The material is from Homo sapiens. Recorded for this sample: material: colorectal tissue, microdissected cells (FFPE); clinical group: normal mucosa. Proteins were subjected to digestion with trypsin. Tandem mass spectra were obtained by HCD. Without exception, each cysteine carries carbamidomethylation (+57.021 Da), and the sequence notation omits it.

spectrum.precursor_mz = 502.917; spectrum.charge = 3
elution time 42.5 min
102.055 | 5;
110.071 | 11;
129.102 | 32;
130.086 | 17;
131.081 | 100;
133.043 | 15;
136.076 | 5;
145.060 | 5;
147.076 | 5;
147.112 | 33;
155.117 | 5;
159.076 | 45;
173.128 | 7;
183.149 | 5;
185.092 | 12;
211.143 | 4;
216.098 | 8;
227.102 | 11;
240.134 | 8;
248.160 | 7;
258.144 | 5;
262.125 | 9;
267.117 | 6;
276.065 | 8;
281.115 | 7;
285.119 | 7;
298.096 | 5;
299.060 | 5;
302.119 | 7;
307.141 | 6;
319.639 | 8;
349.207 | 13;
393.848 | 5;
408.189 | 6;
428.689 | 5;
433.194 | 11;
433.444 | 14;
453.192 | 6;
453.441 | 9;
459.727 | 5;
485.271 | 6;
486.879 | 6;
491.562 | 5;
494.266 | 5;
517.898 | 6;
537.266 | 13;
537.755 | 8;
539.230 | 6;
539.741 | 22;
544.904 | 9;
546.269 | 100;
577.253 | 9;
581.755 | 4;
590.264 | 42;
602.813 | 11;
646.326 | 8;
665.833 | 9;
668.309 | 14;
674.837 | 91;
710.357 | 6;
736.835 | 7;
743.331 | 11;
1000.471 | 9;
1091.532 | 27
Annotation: 147.112: y1, 248.160: y2, 349.207: y3, 1091.532: y10, 546.269: y10²⁺, 602.813: y11²⁺, 646.326: y12²⁺, 674.837: y13²⁺, 710.357: y14²⁺, 159.076: b2, 216.098: b3, 129.102: y1-H2O, 130.086: y1-NH3, 537.266: y10-H2O²⁺, 537.755: y10-NH3²⁺, 665.833: y13-H2O²⁺, 285.119: b4-H2O, 131.081: a2, 145.060: internal GS, 183.149: internal IP-CO, 211.143: internal IP, 240.134: internal GSI-H2O, 258.144: internal GSI, 102.055: immonium E
Best candidate: SAGSIPGERSTDTTK
Match confidence: 99%
Elemental formula: C60H103N19O26
Theoretical neutral mass: 1505.7322 Da
Bonds covered: 8 of 14
From protein: Transcription factor p65 (RELA, Q04206)
Protein's organism: Homo sapiens
Order taken from the database: P6-D12